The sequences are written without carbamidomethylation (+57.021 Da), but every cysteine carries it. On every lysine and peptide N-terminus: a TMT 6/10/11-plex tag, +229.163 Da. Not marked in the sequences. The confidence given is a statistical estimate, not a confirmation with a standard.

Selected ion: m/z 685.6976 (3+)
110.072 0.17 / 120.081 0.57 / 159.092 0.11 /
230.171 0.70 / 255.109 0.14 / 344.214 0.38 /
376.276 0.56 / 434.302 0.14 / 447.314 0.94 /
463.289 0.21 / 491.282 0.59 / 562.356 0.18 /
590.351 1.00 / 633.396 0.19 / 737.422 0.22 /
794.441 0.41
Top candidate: NFVFGQSGAGNNWAK [near certain, 99%]
Modified residues: only the fixed ones; Matched intensity: 93%
Peak annotations:
110.072 0.17 "none" / 120.081 0.57 "Imm-F" / 159.092 0.11 "Imm-W" /
230.171 0.70 "cleaved tag" / 255.109 0.14 "none" / 344.214 0.38 "b1" /
376.276 0.56 "y1" / 434.302 0.14 "none" / 447.314 0.94 "y2" /
463.289 0.21 "a2" / 491.282 0.59 "b2" / 562.356 0.18 "a3" /
590.351 1.00 "b3" / 633.396 0.19 "y3" / 737.422 0.22 "b4" /
794.441 0.41 "b5"

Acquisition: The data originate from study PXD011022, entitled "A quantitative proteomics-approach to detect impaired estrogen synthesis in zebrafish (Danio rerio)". Taxonomy: Danio rerio. The sample: material: liver; time: 21 days exposure. Enzyme: trypsin. The peptides were measured on Q Exactive.